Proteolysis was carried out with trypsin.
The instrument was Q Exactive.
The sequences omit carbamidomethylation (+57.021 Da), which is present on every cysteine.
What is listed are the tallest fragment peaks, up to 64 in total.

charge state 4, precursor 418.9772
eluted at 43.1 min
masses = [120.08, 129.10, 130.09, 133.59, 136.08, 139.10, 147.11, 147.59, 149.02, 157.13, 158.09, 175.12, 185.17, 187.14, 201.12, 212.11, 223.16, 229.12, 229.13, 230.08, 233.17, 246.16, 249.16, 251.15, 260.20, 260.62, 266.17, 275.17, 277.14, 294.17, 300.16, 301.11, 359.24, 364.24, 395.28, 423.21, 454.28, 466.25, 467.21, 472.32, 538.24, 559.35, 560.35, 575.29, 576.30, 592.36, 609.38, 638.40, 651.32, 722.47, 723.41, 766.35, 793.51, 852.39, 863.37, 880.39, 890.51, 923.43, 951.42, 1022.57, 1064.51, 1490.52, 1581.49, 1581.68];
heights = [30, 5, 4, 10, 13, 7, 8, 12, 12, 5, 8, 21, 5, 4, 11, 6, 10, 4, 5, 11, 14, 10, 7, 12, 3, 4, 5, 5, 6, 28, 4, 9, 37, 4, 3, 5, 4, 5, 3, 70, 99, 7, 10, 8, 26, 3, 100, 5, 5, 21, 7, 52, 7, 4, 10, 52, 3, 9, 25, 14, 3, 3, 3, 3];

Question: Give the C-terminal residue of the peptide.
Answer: Arginine, written R.

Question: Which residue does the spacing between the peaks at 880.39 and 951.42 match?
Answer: The residue mass of alanine (A) is 71.04, which matches the gap of 71.03.

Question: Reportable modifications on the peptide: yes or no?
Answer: No modifications to list.

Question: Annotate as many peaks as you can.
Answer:
m/z 147.59: b2++
m/z 158.09: y1-NH3+
m/z 175.12: y1+
m/z 201.12: int. DL-CO
m/z 212.11: b3++
m/z 223.16: int. LH-CO
m/z 229.12: int. DL
m/z 229.13: y2-NH3+
m/z 230.08: int. DN
m/z 246.16: y2+
m/z 251.15: int. LH
m/z 260.62: b4-H2O++
m/z 266.17: a2+
m/z 277.14: b2-NH3+
m/z 294.17: b2+
m/z 301.11: int. DNA
m/z 359.24: y3+
m/z 364.24: int. LHI
m/z 423.21: b3+
m/z 454.28: y8++
m/z 467.21: b8-H2O++
m/z 472.32: y4+
m/z 538.24: b4+
m/z 592.36: y5-NH3+
m/z 609.38: y5+
m/z 651.32: b5+
m/z 722.47: y6+
m/z 766.35: b6+
m/z 793.51: y7+
m/z 852.39: a7+
m/z 863.37: b7-NH3+
m/z 880.39: b7+
m/z 890.51: y8-NH3+
m/z 923.43: a8+
m/z 951.42: b8+
m/z 1022.57: y9+
m/z 1064.51: b9+

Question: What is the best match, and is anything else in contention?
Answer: RHEDLDNALHILAR
Certainty: 99%